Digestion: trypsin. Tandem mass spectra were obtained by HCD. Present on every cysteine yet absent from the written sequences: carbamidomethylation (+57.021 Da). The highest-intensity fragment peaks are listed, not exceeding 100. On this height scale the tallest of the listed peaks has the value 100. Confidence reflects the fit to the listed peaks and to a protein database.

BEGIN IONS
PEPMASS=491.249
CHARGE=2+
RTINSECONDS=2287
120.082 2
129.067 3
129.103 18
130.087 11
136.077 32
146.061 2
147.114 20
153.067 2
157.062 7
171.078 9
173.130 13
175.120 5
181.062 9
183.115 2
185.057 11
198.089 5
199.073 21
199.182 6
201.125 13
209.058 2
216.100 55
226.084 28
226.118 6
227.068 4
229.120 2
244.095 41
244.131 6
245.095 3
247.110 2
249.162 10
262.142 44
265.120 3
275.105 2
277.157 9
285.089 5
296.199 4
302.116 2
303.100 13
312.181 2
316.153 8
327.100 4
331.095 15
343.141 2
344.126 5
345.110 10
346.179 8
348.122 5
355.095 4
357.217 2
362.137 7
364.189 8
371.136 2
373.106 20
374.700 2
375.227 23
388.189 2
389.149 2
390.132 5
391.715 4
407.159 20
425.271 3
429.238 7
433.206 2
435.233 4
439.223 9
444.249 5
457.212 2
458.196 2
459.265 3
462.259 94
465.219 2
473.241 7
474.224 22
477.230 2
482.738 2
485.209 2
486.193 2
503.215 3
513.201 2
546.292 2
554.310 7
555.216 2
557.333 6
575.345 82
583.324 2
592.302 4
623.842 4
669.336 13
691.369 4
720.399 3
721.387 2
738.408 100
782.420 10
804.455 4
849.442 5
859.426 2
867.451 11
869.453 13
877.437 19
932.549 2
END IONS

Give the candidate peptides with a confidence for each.
NEYLSLDK
Conf.: almost certain
Lower-ranked matches: none in contention

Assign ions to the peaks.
[(738.41, "y6"), (462.26, "y4"), (575.35, "y5"), (216.10, "a2"), (262.14, "y2"), (244.10, "b2"), (136.08, "Imm-Y"), (226.08, "b2-18"), (375.23, "y3"), (407.16, "b3"), (147.11, "y1"), (129.10, "y1-18"), (173.13, "int(LS-28)"), (201.13, "int(LS)"), (867.45, "y7"), (130.09, "y1-17"), (249.16, "int(YL-28)"), (277.16, "int(YL)"), (364.19, "int(YLS)"), (316.15, "int(SLD)"), (346.18, "int(YLS-18)"), (429.24, "int(LSLD)"), (244.13, "y2-18"), (557.33, "y5-18"), (390.13, "b3-17"), (444.25, "y4-18"), (849.44, "y7-18"), (227.07, "b2-17"), (503.22, "b4-17"), (720.40, "y6-18"), (245.10, "b2+i"), (389.15, "b3-18"), (721.39, "y6-17"), (229.12, "int(LD)"), (357.22, "y3-18"), (183.12, "int(LS-18)"), (482.74, "precursor-17^2")]

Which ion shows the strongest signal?
The peak at m/z 738.408 belongs to y6, i.e. the last 6 residues (YLSLDK), charge 1+.

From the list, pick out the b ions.
b2 and b3.